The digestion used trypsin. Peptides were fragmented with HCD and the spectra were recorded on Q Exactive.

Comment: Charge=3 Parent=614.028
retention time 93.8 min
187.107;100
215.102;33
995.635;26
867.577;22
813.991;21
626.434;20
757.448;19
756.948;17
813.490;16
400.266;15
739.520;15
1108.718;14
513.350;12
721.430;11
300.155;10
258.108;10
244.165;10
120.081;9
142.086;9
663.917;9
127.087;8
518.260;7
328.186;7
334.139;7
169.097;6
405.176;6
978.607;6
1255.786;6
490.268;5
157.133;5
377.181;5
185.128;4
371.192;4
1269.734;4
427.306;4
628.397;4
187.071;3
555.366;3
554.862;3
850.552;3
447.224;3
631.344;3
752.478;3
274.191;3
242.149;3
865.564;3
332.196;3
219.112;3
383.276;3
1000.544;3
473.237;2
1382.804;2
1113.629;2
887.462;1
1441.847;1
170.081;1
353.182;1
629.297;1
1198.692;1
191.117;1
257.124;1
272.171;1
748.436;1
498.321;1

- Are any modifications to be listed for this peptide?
  No modification to report.

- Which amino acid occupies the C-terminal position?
  Lysine (K).

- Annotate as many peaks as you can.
  - imm. F, 120.081
- internal IA-28, 157.133
- internal IA, 185.128
- internal AD, 187.071
- a2, 187.107
- internal AF-28, 191.117
- b2, 215.102
- internal AF, 219.112
- internal LQ, 242.149
- y2, 244.165
- internal QQ, 257.124
- internal ADA, 258.108
- internal IAD, 300.155
- b3, 328.186
- internal AFL, 332.196
- internal DAF, 334.139
- internal IADA, 371.192
- internal LLR, 383.276
- y3, 400.266
- internal ADAF, 405.176
- internal DAFL, 447.224
- y8^2, 498.321
- y4, 513.350
- y9^2, 554.862
- y9^2+i, 555.366
- y5, 626.434
- y10^2, 628.397
- y11^2, 663.917
- y12^2, 721.430
- y6, 739.520
- y13-17^2, 748.436
- y13^2, 756.948
- y13^2+i, 757.448
- y14^2, 813.490
- y14^2+i, 813.991
- y7-17, 850.552
- y7, 867.577
- y8-17, 978.607
- y8, 995.635
- y9, 1108.718
- y10, 1255.786
- y12, 1441.847

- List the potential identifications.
  1. DVIADAFLQQILLRPK [99%]